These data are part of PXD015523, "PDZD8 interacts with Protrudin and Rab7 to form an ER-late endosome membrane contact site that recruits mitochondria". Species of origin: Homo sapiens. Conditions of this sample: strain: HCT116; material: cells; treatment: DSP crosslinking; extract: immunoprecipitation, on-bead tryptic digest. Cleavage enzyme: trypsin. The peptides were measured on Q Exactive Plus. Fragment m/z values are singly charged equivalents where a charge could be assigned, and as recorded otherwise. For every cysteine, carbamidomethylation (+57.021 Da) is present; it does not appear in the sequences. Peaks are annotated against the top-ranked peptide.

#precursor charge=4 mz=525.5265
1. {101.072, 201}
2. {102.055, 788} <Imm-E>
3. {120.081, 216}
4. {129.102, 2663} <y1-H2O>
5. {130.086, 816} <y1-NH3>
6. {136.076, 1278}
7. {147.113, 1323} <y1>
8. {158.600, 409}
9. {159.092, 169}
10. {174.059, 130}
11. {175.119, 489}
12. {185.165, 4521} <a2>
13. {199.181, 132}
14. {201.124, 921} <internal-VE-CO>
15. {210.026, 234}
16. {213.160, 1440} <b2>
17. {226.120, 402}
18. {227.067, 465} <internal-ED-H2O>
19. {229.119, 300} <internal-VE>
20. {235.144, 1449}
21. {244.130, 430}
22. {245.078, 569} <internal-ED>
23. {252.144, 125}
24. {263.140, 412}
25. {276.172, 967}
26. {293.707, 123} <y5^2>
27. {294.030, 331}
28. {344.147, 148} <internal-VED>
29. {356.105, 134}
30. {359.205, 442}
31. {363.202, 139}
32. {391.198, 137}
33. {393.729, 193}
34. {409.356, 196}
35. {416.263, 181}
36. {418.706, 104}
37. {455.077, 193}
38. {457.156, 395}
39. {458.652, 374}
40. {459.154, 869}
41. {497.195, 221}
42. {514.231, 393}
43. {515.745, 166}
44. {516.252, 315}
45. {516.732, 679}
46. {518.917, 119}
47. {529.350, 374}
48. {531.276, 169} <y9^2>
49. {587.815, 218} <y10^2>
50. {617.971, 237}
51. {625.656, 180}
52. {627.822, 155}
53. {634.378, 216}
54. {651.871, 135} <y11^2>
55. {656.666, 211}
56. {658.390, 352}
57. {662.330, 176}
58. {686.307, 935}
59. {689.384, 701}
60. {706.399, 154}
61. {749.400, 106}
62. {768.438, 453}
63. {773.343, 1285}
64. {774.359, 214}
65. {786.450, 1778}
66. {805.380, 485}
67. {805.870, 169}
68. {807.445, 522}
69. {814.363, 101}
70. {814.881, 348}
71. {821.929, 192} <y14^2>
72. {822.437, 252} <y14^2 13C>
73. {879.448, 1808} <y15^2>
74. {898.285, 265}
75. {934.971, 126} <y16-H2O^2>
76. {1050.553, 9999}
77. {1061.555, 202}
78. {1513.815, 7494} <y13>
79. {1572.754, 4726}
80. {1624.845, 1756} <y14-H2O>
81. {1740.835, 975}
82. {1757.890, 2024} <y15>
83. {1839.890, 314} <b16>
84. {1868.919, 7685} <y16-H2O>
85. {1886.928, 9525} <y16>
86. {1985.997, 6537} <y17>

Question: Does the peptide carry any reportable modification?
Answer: The answer is no.

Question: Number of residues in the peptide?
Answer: It contains 18 residues.

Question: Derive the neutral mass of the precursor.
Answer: 2098.077 Da, obtained as 4 × (m/z − 1.00728).

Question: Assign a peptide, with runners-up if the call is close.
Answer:
  IVEDEPNKICEADRVAIK [high]

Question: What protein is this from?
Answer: Exportin-2 (CSE1L, P55060), residues 76 to 93.

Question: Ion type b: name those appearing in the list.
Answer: b2 and b16.

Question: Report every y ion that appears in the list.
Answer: y1, y5, y9, y10, y11, y13, y14, y15, y16 and y17.

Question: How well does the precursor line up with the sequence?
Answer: A theoretical m/z of 525.5255 puts the error at +1.9 ppm.